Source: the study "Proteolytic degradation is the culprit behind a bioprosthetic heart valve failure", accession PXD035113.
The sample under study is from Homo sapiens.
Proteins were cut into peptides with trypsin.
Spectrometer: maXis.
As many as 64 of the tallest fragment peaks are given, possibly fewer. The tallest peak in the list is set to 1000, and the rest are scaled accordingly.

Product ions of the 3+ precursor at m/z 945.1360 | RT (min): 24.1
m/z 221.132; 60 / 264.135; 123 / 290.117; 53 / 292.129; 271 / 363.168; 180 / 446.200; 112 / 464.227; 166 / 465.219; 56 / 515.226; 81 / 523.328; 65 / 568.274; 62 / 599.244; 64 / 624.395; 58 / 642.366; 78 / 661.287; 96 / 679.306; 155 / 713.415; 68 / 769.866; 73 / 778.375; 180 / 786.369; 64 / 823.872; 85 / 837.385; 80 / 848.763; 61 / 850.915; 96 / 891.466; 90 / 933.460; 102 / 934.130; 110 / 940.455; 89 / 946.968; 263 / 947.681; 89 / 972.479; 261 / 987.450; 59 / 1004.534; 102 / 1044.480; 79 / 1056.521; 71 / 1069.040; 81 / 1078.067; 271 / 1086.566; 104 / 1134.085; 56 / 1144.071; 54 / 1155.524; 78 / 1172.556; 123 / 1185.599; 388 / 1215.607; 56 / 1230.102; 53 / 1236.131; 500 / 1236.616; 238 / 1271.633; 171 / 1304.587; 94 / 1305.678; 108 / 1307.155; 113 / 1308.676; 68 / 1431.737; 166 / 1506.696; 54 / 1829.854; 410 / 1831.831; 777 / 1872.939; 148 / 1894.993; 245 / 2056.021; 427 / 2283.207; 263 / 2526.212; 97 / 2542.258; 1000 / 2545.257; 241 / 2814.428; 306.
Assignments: 987.45 = y_8, 1044.48 = y_9, 1172.56 = y_10, 1829.85 = y_16, 2056.02 = y_18, 1078.07 = y_19(2+), 1185.60 = y_21(2+), 1236.13 = y_22(2+), 2542.26 = y_23, 1271.63 = y_23(2+), 1307.16 = y_24(2+), 292.13 = b_2, 363.17 = b_3, 679.31 = b_6, 778.38 = b_7, 891.47 = b_8, 1004.53 = b_9, 1431.74 = b_13, 290.12 = y_2-NH3, 1155.52 = y_10-NH3, 1069.04 = y_19-H2O(2+), 446.20 = b_4-H2O, 661.29 = b_6-H2O, 264.14 = a_2
Rank 1: [Carbamidomethyl]-YAATSQVLLPSKDVMQGTDEHVVC[Carbamidomethyl]K, moderate
Neutral mass: 2832.386 Da